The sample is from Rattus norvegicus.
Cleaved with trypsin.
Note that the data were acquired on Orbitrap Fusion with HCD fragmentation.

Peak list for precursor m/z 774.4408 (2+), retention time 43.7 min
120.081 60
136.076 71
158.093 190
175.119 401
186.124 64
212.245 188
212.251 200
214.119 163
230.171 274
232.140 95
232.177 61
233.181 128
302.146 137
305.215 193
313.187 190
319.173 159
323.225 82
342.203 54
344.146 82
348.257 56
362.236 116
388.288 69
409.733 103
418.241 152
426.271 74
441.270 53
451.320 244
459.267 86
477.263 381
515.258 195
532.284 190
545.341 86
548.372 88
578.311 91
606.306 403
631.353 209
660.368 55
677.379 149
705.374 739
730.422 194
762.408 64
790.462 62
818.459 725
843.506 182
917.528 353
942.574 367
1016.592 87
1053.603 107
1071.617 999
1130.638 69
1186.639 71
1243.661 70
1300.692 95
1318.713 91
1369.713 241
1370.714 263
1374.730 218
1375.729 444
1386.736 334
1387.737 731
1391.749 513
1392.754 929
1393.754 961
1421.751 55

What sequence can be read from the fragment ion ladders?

The neutral mass calculated from the precursor m/z 774.4408 and charge 2+ is 1546.867 Da.

y ladder, starting at 19.018 for water plus a proton, read from the C-terminus:
y1 175.119: +156.101 = R
y2 232.140: +57.021 = G
y3 319.173: +87.033 = S
y4 418.241: +99.068 = V
y5 532.284: +114.043 = N
y6 631.353: +99.069 = V
y7 730.422: +99.069 = V
y8 843.506: +113.084 = L/I
y9 942.574: +99.068 = V
y10 1071.617: +129.043 = E
y11 1186.639: +115.022 = D
End of the y ladder to MH+: 361.24 = G with the terminal +304.21

The b series goes from the N-terminus, and its starting value is a proton (1.007):
b1 362.236: +361.229 = G with the terminal +304.21
b2 477.263: +115.027 = D
b3 606.306: +129.043 = E
b4 705.374: +99.068 = V
b5 818.459: +113.085 = L/I
b6 917.528: +99.069 = V
b7 1016.592: +99.064 = V
b8 1130.638: +114.046 = N

The matched sequence, (+304.21)-GDEVLVVNVSGR, has a theoretical mass of 1546.864 Da. Caveat: nothing in these steps tells L from I.

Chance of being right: 99%
Peak identities: y1-17 = 158.093, y1 = 175.119, VN-28 internal = 186.124, VN internal = 214.119, y2 = 232.140, y3-17 = 302.146, whole tag = 305.215, VVN internal = 313.187, y3 = 319.173, EVL internal = 342.203, DEV internal = 344.146, b1 = 362.236, y4 = 418.241, LVVN internal = 426.271, EVLV internal = 441.270, b2 = 477.263, y5-17 = 515.258, y5 = 532.284, a3 = 578.311, b3 = 606.306, y6 = 631.353, a4 = 677.379, b4 = 705.374, y7 = 730.422, a5 = 790.462, b5 = 818.459, y8 = 843.506, b6 = 917.528, y9 = 942.574, b7 = 1016.592, y10-18 = 1053.603, y10 = 1071.617, b8 = 1130.638, y11 = 1186.639